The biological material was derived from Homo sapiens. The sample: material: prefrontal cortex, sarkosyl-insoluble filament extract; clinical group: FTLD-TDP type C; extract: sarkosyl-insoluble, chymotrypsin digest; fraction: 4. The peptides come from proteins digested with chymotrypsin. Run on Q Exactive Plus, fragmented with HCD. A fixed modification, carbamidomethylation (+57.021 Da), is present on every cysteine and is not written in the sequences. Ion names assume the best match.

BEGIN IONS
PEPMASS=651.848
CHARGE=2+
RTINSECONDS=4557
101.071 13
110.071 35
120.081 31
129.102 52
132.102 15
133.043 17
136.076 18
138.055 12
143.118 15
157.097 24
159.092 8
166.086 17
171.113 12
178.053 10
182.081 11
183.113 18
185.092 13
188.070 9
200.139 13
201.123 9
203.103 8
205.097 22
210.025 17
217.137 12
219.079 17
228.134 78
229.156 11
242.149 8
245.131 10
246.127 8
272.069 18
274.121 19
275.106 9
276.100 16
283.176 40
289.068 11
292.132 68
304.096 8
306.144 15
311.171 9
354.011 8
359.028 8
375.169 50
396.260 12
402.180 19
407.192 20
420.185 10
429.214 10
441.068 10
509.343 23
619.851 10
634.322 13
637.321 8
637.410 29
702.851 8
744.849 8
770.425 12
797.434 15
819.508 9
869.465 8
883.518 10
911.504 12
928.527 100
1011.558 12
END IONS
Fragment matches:
| m/z | ion |
|---|---|
| 132.102 | y1 |
| 292.132 | y2 |
| 928.527 | y8 |
| 157.097 | b2 |
| 228.134 | b3 |
| 375.169 | b4 |
| 770.425 | b8 |
| 1011.558 | b10 |
| 274.121 | y2-H2O |
| 402.180 | y3-H2O |
| 911.504 | y8-NH3 |
| 311.171 | b4-CH4SO |
| 819.508 | b9-CH4SO |
| 129.102 | a2 |
| 200.139 | a3 |
| 619.851 | precursor-CH4SO²⁺ |
| 276.100 | internal GAM(ox) |
| 283.176 | internal PGK |
| 396.260 | internal PGKI |
| 509.343 | internal PGKII |
| 101.071 | Imm-Q |
| 133.043 | Imm-C(cam) |
Proposed sequence: VGAM(ox)PGKIIQCL - 0.99
Mods: oxidation on M4; Molecular formula: C56H99N15O16S2; Share of listed intensity explained: 53%; Bond coverage: 6 of 11; From protein: Lon protease homolog, mitochondrial (LONP1, P36776); Taxon: Homo sapiens; Neutral mass: 1301.681 Da